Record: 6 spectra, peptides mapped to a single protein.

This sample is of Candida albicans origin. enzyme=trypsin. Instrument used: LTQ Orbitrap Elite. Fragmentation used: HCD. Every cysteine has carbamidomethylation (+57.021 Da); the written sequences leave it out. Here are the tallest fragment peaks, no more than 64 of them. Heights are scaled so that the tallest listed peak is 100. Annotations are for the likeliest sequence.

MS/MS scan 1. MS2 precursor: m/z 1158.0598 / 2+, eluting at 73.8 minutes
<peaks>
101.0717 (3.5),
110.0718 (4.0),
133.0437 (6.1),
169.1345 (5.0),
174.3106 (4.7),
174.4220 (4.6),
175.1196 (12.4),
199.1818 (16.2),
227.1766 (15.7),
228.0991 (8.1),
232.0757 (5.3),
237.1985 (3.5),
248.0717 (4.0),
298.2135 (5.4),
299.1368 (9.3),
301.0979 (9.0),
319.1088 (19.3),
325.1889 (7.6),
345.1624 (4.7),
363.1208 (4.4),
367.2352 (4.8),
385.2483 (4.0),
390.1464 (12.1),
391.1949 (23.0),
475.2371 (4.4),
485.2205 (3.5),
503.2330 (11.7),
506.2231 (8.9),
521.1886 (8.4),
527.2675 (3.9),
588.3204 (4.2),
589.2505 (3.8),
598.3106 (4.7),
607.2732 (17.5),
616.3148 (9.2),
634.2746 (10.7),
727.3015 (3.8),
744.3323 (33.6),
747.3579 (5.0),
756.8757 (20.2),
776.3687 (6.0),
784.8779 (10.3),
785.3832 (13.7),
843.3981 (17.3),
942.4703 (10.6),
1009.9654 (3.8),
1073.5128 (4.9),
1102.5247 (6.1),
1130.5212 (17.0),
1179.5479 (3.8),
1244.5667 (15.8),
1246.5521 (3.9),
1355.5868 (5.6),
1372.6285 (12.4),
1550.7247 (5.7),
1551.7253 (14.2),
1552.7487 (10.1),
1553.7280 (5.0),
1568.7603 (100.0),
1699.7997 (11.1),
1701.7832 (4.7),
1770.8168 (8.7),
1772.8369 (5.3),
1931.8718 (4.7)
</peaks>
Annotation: y(1) (175.1196), y(3) (391.1949), y(4) (506.2231), y(5) (607.2732), y(6) (744.3323), y(7) (843.3981), y(8) (942.4703), y(9) (1073.5128), y(10) (1130.5212), y(11) (1244.5667), y(12) (1372.6285), y(14) (1568.7603), y(14)++ (784.8779), y(15) (1699.7997), y(16) (1770.8168), b(2) (227.1766), b(3) (298.2135), b(4) (385.2483), b(6) (616.3148), b(7) (747.3579), y(5)-H2O (589.2505), y(6)-NH3 (727.3015), y(12)-NH3 (1355.5868), y(14)-H2O (1550.7247), y(14)-NH3 (1551.7253), y(14)-NH3++ (776.3687), b(4)-H2O (367.2352), b(5)-H2O (527.2675), b(6)-H2O (598.3106), a(2) (199.1818), a(6) (588.3204), int(CA) (232.0757), int(SC) (248.0717), int(ASC-H2O) (301.0979), int(ASC) (319.1088), int(PVQ) (325.1889), int(ASCA) (390.1464), Imm-Q (101.0717), Imm-H (110.0718), Imm-C(cam) (133.0437), y(14)++ 13C (785.3832)
Shortlist:
1. LIASCAMPVQNGMVVHTDSER	99%

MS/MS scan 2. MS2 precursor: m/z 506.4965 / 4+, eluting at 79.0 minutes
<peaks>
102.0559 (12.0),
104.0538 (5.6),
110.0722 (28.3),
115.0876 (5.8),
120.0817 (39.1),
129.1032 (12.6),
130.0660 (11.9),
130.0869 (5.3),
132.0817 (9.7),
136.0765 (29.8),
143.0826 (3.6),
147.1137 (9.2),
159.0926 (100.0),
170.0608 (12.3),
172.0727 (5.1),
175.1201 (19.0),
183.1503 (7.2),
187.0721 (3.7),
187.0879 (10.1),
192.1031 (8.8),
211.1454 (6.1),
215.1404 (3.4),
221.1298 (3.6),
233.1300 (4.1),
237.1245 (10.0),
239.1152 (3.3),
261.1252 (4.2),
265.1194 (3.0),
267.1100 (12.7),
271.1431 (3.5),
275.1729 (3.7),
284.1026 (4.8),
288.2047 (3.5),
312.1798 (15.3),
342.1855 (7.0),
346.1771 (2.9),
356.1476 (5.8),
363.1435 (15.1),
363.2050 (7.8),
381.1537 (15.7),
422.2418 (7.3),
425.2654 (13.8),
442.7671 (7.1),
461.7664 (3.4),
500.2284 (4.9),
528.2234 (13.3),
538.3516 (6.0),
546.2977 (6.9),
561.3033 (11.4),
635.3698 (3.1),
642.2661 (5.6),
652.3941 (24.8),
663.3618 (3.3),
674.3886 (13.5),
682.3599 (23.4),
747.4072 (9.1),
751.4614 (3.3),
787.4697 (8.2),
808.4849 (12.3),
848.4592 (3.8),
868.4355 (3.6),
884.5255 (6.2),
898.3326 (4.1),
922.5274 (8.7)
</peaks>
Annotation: y(1) (175.1201), y(2) (312.1798), y(3) (425.2654), y(4) (538.3516), y(5) (652.3941), y(6) (751.4614), y(7) (808.4849), y(8) (922.5274), y(8)++ (461.7664), b(2) (267.1100), b(3) (381.1537), b(4) (528.2234), b(5) (642.2661), y(5)-NH3 (635.3698), y(9)-NH3++ (546.2977), b(3)-H2O (363.1435), b(6)-H2O++ (356.1476), b(8)-NH3 (898.3326), a(2) (239.1152), a(4) (500.2284), int(NG) (172.0727), int(GE) (187.0721), int(NGV) (271.1431), Imm-E (102.0559), Imm-H (110.0722), Imm-F (120.0817), Imm-W (159.0926)
Shortlist:
1. HENFNSGEWNGVNLLHR	99%

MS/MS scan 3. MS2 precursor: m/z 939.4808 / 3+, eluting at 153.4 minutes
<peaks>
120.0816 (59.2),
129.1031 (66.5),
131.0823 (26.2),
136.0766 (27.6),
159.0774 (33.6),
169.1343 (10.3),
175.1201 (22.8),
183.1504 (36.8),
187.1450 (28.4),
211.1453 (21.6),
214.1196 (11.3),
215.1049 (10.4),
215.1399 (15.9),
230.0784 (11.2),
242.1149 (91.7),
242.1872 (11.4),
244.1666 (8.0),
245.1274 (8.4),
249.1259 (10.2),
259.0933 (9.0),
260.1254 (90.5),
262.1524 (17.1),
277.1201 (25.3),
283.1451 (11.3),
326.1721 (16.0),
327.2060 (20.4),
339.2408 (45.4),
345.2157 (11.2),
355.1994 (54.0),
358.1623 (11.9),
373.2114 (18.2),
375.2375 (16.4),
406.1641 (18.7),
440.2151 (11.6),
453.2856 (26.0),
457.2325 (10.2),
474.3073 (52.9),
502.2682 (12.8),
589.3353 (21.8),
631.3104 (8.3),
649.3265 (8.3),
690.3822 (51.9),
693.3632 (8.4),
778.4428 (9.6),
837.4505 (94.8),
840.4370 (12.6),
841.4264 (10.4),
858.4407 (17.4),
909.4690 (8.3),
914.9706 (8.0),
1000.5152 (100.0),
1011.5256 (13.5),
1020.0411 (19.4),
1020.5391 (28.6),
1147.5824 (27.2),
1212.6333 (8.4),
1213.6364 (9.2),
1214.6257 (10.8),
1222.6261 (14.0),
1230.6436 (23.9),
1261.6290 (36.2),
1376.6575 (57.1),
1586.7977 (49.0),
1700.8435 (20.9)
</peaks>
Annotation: y(1) (175.1201), y(2) (262.1524), y(3) (375.2375), y(4) (474.3073), y(5) (589.3353), y(6) (690.3822), y(7) (837.4505), y(8) (1000.5152), y(9) (1147.5824), y(10) (1261.6290), y(11) (1376.6575), y(13) (1586.7977), y(14) (1700.8435), y(15)++ (914.9706), y(17)++ (1020.0411), y(20)++ (1222.6261), b(2) (159.0774), b(3) (260.1254), b(4) (373.2114), b(6) (649.3265), b(11) (1230.6436), y(2)-NH3 (245.1274), y(17)-NH3++ (1011.5256), b(3)-H2O (242.1149), b(4)-H2O (355.1994), b(5)-H2O (502.2682), b(11)-H2O (1212.6333), a(2) (131.0823), a(4) (345.2157), int(PL-CO) (183.1504), int(TI-CO) (187.1450), int(PL) (211.1453), int(DV) (215.1049), int(TI) (215.1399), int(DN) (230.0784), int(LK) (242.1872), int(FT) (249.1259), int(EE) (259.0933), int(FE) (277.1201), int(PID) (326.1721), int(PLK) (339.2408), int(FEE) (406.1641), int(NPID) (440.2151), int(PLKN) (453.2856), Imm-F (120.0816), Imm-Y (136.0766), y(17)++ 13C (1020.5391), b(11)-H2O 13C (1213.6364)
Shortlist:
1. SATIFEEPLKNPIDNFYFTDVISR	99%

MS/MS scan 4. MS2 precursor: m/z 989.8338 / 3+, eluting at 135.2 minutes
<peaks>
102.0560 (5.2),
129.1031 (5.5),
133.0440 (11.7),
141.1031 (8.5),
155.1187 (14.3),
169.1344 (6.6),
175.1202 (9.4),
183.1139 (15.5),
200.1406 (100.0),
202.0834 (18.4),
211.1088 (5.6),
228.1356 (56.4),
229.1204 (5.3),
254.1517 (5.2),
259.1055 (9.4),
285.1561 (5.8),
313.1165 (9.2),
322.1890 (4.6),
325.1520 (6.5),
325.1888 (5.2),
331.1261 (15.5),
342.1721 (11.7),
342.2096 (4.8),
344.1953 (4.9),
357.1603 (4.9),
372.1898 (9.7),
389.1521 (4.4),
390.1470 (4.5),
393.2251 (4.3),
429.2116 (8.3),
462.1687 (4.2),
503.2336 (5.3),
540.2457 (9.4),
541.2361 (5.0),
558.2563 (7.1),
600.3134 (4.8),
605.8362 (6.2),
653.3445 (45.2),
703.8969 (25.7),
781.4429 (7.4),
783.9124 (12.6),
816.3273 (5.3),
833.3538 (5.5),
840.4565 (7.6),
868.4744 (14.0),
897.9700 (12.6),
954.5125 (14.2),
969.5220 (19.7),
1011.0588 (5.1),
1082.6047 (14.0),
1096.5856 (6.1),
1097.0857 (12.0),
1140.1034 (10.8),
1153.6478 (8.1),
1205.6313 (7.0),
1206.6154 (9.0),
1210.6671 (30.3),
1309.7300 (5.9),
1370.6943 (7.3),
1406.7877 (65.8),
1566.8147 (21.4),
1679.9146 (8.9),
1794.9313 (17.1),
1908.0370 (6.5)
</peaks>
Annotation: y(1) (175.1202), y(2) (322.1890), y(3) (393.2251), y(5) (653.3445), y(6) (781.4429), y(7) (868.4744), y(8) (969.5220), y(9) (1082.6047), y(10) (1153.6478), y(11) (1210.6671), y(11)++ (605.8362), y(12) (1309.7300), y(13) (1406.7877), y(13)++ (703.8969), y(14) (1566.8147), y(14)++ (783.9124), y(15) (1679.9146), y(15)++ (840.4565), y(16) (1794.9313), y(16)++ (897.9700), y(17) (1908.0370), y(17)++ (954.5125), y(18)++ (1011.0588), y(20)++ (1096.5856), y(21)++ (1140.1034), y(22)++ (1205.6313), y(25)++ (1370.6943), b(2) (228.1356), b(4) (429.2116), b(5) (558.2563), b(8) (833.3538), b(23)++ (1206.6154), b(2)-NH3 (211.1088), b(3)-NH3 (325.1520), b(5)-H2O (540.2457), b(8)-NH3 (816.3273), a(2) (200.1406), int(NS) (202.0834), int(ID) (229.1204), int(PVG) (254.1517), int(SGN) (259.1055), int(GNI) (285.1561), int(NSE-H2O) (313.1165), int(PVGA) (325.1888), int(NSE) (331.1261), int(CPV) (357.1603), int(SGNI) (372.1898), int(DLC) (389.1521), int(MSGN) (390.1470), int(NSEM) (462.1687), Imm-E (102.0560), Imm-C(cam) (133.0440), y(20)++ 13C (1097.0857)
Shortlist:
1. NINSEMSGNIIDLCPVGALTSKPYAFR	99%

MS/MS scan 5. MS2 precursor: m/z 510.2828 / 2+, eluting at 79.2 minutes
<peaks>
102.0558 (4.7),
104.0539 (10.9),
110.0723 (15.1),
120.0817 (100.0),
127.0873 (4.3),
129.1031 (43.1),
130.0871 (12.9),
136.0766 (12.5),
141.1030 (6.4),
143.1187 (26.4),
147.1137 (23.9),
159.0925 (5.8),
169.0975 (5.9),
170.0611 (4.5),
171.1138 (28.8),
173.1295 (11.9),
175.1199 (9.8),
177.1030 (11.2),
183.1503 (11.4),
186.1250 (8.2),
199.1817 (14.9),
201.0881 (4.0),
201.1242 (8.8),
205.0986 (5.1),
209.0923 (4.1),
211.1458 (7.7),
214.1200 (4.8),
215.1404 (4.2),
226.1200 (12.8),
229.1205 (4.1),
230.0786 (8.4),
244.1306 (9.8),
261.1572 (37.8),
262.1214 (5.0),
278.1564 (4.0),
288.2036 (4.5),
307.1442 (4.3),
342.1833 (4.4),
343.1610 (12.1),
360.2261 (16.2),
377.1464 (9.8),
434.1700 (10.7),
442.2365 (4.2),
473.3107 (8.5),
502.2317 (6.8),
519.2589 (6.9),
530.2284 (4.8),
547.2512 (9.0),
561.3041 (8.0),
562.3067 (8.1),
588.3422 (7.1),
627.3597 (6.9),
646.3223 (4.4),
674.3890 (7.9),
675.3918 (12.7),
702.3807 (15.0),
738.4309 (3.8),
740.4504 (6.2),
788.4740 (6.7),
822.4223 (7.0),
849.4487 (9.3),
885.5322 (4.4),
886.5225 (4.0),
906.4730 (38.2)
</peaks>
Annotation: y(1) (147.1137), y(2) (261.1572), y(3) (360.2261), y(4) (473.3107), y(5) (588.3422), y(6) (702.3807), y(7) (849.4487), y(8) (906.4730), b(2) (171.1138), b(5) (547.2512), y(1)-H2O (129.1031), y(1)-NH3 (130.0871), y(2)-NH3 (244.1306), b(5)-NH3 (530.2284), a(2) (143.1187), a(5) (519.2589), int(GF-CO) (177.1030), int(VN-CO) (186.1250), int(DL-CO) (201.1242), int(GF) (205.0986), int(VN) (214.1200), int(DL) (229.1205), int(ND) (230.0786), int(FN) (262.1214), int(NDL) (343.1610), int(FND) (377.1464), int(GFND) (434.1700), Imm-F (120.0817)
Shortlist:
1. IGFNDLVNK	99%

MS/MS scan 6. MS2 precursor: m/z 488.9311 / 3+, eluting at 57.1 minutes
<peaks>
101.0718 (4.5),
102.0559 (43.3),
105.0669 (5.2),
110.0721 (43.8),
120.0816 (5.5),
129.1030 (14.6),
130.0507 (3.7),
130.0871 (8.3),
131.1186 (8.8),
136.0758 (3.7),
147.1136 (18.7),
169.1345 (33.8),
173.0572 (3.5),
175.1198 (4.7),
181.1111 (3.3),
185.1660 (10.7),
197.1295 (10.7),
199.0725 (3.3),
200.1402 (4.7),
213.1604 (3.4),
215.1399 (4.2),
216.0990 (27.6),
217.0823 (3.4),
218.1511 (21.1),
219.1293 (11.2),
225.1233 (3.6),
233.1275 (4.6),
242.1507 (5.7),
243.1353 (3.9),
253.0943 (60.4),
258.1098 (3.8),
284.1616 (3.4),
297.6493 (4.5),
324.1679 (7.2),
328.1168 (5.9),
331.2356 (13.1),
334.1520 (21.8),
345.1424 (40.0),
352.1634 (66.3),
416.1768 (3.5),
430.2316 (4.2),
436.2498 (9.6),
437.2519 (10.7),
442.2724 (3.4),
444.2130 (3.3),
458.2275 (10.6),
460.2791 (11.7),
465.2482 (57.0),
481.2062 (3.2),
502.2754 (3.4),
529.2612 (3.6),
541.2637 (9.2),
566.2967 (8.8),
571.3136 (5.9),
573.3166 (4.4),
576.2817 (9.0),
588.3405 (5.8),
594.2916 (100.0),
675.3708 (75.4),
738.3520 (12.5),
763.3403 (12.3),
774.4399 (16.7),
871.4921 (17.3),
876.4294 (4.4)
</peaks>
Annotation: y(1) (147.1136), y(2) (218.1511), y(3) (331.2356), y(4) (460.2791), y(5) (588.3405), y(6) (675.3708), y(7) (774.4399), y(8) (871.4921), y(8)++ (436.2498), b(2) (253.0943), b(3) (352.1634), b(4) (465.2482), b(4)++ (233.1275), b(5) (594.2916), b(5)++ (297.6493), y(1)-H2O (129.1030), y(1)-NH3 (130.0871), y(2)-H2O (200.1402), y(4)-H2O (442.2724), y(5)-NH3 (571.3136), b(3)-H2O (334.1520), b(5)-H2O (576.2817), a(3) (324.1679), a(4) (437.2519), a(5) (566.2967), int(PV-CO) (169.1345), int(VI-CO) (185.1660), int(PV) (197.1295), int(VI) (213.1604), int(IE-CO) (215.1399), int(SQ) (216.0990), int(IE-H2O) (225.1233), int(IE) (243.1353), int(QE) (258.1098), int(PVS) (284.1616), int(SQE) (345.1424), int(VSQE) (444.2130), int(SQEI) (458.2275), int(PVSQE) (541.2637), Imm-Q (101.0718), Imm-E (102.0559), Imm-H (110.0721)
Shortlist:
1. HDVIEPVSQEIAK	99%

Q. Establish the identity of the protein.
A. NADH-ubiquinone oxidoreductase 78 kDa subunit, mitochondrial (CAALFM_CR10140WA, A0A1D8PU51).

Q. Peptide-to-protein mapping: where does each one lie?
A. LIASCAMPVQNGMVVHTDSER (82-102), NINSEMSGNIIDLCPVGALTSKPYAFR (209-235), HENFNSGEWNGVNLLHR (495-511), HDVIEPVSQEIAK (645-657), IGFNDLVNK (658-666), SATIFEEPLKNPIDNFYFTDVISR (669-692).

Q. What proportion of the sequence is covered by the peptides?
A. Coverage: 111 of 720 residues, 15%.